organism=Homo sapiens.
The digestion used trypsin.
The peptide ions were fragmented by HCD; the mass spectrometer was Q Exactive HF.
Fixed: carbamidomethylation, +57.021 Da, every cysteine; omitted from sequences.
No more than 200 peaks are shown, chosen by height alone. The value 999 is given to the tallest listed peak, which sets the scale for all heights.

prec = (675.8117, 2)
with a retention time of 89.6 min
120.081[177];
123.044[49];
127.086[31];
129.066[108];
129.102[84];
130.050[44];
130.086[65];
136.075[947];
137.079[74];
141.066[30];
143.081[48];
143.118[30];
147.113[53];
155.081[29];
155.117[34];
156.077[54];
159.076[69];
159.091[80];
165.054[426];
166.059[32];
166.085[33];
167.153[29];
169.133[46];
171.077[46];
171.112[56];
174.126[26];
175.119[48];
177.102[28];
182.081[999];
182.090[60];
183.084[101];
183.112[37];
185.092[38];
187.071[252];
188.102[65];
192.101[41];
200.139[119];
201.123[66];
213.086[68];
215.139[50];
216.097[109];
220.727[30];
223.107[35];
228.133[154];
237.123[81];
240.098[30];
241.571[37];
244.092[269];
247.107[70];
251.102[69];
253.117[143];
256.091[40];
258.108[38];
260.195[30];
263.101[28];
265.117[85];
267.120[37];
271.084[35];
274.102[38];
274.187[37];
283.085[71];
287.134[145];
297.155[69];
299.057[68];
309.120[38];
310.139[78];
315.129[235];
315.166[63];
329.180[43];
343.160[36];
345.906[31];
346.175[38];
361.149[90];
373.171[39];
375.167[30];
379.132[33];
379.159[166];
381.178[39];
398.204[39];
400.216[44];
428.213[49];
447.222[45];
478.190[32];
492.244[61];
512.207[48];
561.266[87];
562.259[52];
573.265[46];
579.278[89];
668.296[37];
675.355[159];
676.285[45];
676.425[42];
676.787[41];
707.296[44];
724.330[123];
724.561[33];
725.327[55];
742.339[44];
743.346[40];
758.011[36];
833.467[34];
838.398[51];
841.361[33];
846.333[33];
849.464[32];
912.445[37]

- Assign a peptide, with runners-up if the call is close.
  YTNLSYIGEGAY
Confidence in the match: 99%

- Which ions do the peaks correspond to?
  136.08 [Imm-Y], 137.08 [Imm-Y iso1], 182.08 [y1], 183.08 [y1 iso1], 237.12 [a2], 240.10 [int(EGA-H2O)], 244.09 [int(GEG)], 247.11 [b2-H2O], 253.12 [y2], 258.11 [int(EGA)], 265.12 [b2], 297.16 [int(NLS-H2O)], 310.14 [y3], 315.13 [int(GEGA)], 315.17 [int(NLS)], 329.18 [int(TNL)], 361.15 [b3-H2O], 379.16 [b3], 478.19 [y5-H2O], 492.24 [b4], 561.27 [b5-H2O], 579.28 [b5], 724.33 [b6-H2O], 725.33 [b6-H2O iso1], 742.34 [b6], 743.35 [b6 iso1], 838.40 [b7-NH3], 912.45 [b8]

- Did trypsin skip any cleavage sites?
  No missed sites.

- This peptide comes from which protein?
  Mitogen-activated protein kinase 1 (MAPK1, P28482), residues 25 to 36.

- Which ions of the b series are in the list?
  b2, b3, b4, b5, b6 and b8.

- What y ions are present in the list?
  y1, y2 and y3.